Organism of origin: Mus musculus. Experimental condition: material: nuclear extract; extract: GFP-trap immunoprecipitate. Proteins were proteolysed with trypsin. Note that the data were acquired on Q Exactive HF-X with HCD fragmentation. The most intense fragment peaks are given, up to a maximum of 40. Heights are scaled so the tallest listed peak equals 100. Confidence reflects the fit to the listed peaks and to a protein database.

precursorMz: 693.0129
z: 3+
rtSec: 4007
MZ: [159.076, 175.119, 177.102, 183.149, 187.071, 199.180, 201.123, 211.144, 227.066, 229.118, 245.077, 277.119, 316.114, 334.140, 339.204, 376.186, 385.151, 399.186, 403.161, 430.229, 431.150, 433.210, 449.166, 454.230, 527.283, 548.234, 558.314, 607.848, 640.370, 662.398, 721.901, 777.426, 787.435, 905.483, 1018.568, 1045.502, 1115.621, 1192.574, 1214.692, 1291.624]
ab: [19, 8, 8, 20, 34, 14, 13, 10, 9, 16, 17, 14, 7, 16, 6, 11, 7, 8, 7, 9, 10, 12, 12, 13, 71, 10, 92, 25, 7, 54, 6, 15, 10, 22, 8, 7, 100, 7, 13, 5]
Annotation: {"159.076": "a2", "175.119": "y1", "183.149": "internal-PI-CO", "187.071": "b2", "201.123": "internal-EV-CO", "211.144": "internal-PI", "227.066": "internal-DE-H2O", "229.118": "internal-EV", "245.077": "internal-DE", "277.119": "internal-FE", "316.114": "b3", "334.140": "internal-GFE", "339.204": "internal-PIQ", "376.186": "internal-FEV", "433.210": "internal-GFEV", "449.166": "internal-EDGF", "454.230": "internal-PIQD", "558.314": "y9++", "607.848": "y10++", "662.398": "y5", "721.901": "y12++", "777.426": "y6", "905.483": "y7", "1018.568": "y8", "1115.621": "y9", "1214.692": "y10"}
Top candidate: ADEDGFEVVPIQDPVKYR [high, 99%]
Mods: none
Elemental formula: C93H141N23O31
Calculated monoisotopic mass: 2076.0164 Da
Error: +0.2 ppm
Residues the ladder does not order: A1-D2, D4-F6, E7-V8, P14-Y17